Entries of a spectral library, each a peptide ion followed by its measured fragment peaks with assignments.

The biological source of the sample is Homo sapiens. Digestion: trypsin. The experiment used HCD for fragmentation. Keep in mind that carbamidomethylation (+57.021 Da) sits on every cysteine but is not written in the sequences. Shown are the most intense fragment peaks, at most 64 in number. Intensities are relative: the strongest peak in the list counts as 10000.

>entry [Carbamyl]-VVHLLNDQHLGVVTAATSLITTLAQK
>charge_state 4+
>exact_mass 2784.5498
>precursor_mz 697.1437
120.081 ... 845
129.102 ... 921 y1-H2O
130.086 ... 596 y1-NH3
143.081 ... 670 b1
147.112 ... 1396 y1
171.076 ... 720
173.128 ... 690
187.144 ... 779 IT-CO internal
199.180 ... 687
200.102 ... 840 AQ internal
215.139 ... 806 IT internal
224.103 ... 569
240.133 ... 604
257.160 ... 1145 y2-H2O
258.144 ... 1423 y2-NH3
275.170 ... 1569 y2
298.176 ... 1263 ITT-H2O internal
316.185 ... 645 ITT internal
346.206 ... 2515 y3
379.207 ... 2343 b3
387.223 ... 693 TTLA internal
459.291 ... 1444 y4
492.290 ... 1990 b4
517.618 ... 920
541.296 ... 1510
550.281 ... 1108 b9++
560.338 ... 3850 y5
564.299 ... 603
581.383 ... 825
597.388 ... 591
599.403 ... 1410
605.375 ... 692 b5
606.824 ... 828 b10++
613.834 ... 740
615.405 ... 1405
617.405 ... 4177
618.674 ... 603
621.663 ... 1143
627.668 ... 1010
635.334 ... 2876 b11++
650.365 ... 777
661.386 ... 10000 y6
670.875 ... 1050
684.870 ... 5596 b12++
734.403 ... 3928 b13++
754.418 ... 575
762.914 ... 750
763.420 ... 769
774.469 ... 7739 y7
775.923 ... 5479 b14-H2O++
784.929 ... 2966 b14++
811.440 ... 4519 b15-H2O++
820.445 ... 2712 b15++
829.469 ... 590
834.449 ... 2083 b7
855.963 ... 2469 b16++
887.556 ... 1986 y8
897.484 ... 1387 b17-H2O++
931.990 ... 1890
932.495 ... 3032
941.005 ... 1069 b18-H2O++
962.506 ... 693 b8
974.583 ... 1384 y9
1075.617 ... 574
Certainty: 0.99

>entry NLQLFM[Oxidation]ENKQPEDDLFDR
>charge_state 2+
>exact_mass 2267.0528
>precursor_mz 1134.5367
175.119 ... 2905 y1
200.140 ... 1010 a2
228.135 ... 996 b2
233.132 ... 441
242.150 ... 541 LQ internal
290.147 ... 542 y2
338.182 ... 260 b3-H2O
339.167 ... 573 b3-NH3
356.193 ... 3267 b3
361.186 ... 270
437.212 ... 438 y3
469.275 ... 1408 b4
550.302 ... 3305 y4
599.319 ... 570 b5-NH3
616.344 ... 695 b5
665.327 ... 3216 y5
780.351 ... 970 y6
827.373 ... 259
900.402 ... 505 y14++
925.444 ... 475
956.954 ... 486 y15++
957.442 ... 880
980.474 ... 387
989.455 ... 472 b8-NH3
1006.448 ... 10000
1012.966 ... 540
1020.975 ... 355 y16++
1021.489 ... 612
1021.972 ... 652
1070.530 ... 639
1093.529 ... 430
1094.025 ... 1257
1102.537 ... 7856 precursor-CH4SO++
1116.499 ... 585 y9-H2O
1117.490 ... 2158 y9-NH3
1126.023 ... 1775 precursor-NH3++
1180.606 ... 252
1181.596 ... 513
1198.622 ... 1174 b10-CH4SO
1244.609 ... 418 b10-H2O
1245.608 ... 867 b10-NH3
1262.614 ... 2630 b10
1376.649 ... 1488 y11
1377.632 ... 822
1488.691 ... 437 b12
1489.698 ... 487 b12 13C
1505.670 ... 941 y12
1506.696 ... 1170
1588.724 ... 920 y13-CH4SO
1589.699 ... 808
1590.733 ... 541
1603.741 ... 474 b13
1652.720 ... 920 y13
1654.758 ... 453
1699.911 ... 461
1719.781 ... 614
1735.810 ... 1037
1736.792 ... 583
1799.793 ... 546 y14
1800.779 ... 840
1848.881 ... 473 y15-CH4SO
1912.909 ... 252 y15
1913.871 ... 265
2094.955 ... 655
Certainty: 0.99

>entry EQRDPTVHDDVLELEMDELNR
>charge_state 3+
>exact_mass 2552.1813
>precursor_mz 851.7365
177.102 ... 1130
205.098 ... 1110
224.104 ... 1290
234.145 ... 1015
242.114 ... 1364
253.094 ... 678 HD internal
262.119 ... 917
339.203 ... 1572
353.145 ... 751
368.120 ... 1168 HDD internal
381.192 ... 690
402.246 ... 1014 y3
482.237 ... 1899 b8++
529.238 ... 4080 b4
531.296 ... 2346
539.751 ... 1591 b9++
547.343 ... 1078
588.260 ... 2019 b10-H2O++
597.264 ... 10000 b10++
623.793 ... 766
632.802 ... 2915
637.795 ... 1093 b11-H2O++
646.317 ... 2224 y5
646.798 ... 6719 b11++
656.897 ... 1790
665.289 ... 943 PTVHDD internal
679.814 ... 1743
697.352 ... 758
703.341 ... 3403 b12++
709.328 ... 678 b6-H2O
727.347 ... 906
758.849 ... 1025
767.862 ... 4595 b13++
777.357 ... 3809 y6
782.378 ... 829
792.340 ... 692
798.415 ... 1260 a7
808.396 ... 792 b7-H2O
809.394 ... 1124
822.429 ... 677
824.401 ... 1112 b14++
826.410 ... 4253 b7
845.725 ... 1033 precursor-H2O+++
846.070 ... 1588
861.507 ... 1902
864.402 ... 849 y14++
888.929 ... 904 b15++
889.422 ... 1105
906.399 ... 4866 y7
924.457 ... 2114
925.472 ... 895
974.594 ... 2037
1012.975 ... 1226
1013.496 ... 1074
1019.485 ... 4829 y8
1054.435 ... 1716
1102.651 ... 956
1148.525 ... 5747 y9
1153.502 ... 975
1261.612 ... 5103 y10
1312.784 ... 3362
1360.674 ... 884 y11
1475.716 ... 1246 y12
1590.737 ... 1874 y13
Certainty: 0.99

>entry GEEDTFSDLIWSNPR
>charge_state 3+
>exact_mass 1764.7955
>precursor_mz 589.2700
120.081 ... 1685 F immonium
130.065 ... 297
136.076 ... 350
141.066 ... 393
159.077 ... 890 a2
159.092 ... 2008 W immonium
175.119 ... 372 y1
185.165 ... 1133
187.071 ... 988 b2
201.123 ... 310
213.087 ... 278
213.160 ... 248
232.003 ... 323
235.108 ... 712 FS internal
243.134 ... 264
255.019 ... 335
255.145 ... 760 y2-NH3
263.102 ... 1611
264.980 ... 895
272.171 ... 1362 y2
274.187 ... 811
284.008 ... 840
284.160 ... 259
306.990 ... 1609
313.025 ... 1182
316.114 ... 257 b3
321.652 ... 883 y5-NH3++
330.166 ... 253 y5++
331.163 ... 289
376.186 ... 841
386.214 ... 482 y3
453.990 ... 2269
454.973 ... 4177
455.965 ... 268
464.966 ... 314
465.955 ... 251
473.246 ... 4602 y4
479.967 ... 341
496.983 ... 312
593.810 ... 316
618.304 ... 823
659.245 ... 408
659.325 ... 10000 y5
686.383 ... 2133
687.383 ... 2534
753.403 ... 1091
772.412 ... 1725 y6
778.405 ... 316
778.906 ... 360
800.472 ... 476
844.366 ... 269
852.467 ... 884
863.303 ... 467 b8-H2O
881.313 ... 428 b8
882.371 ... 298
902.420 ... 343
973.477 ... 361
976.393 ... 407 b9-H2O
994.395 ... 398 b9
1087.577 ... 251
1088.571 ... 288
1319.932 ... 267
1434.863 ... 289
1472.002 ... 262
Certainty: 0.99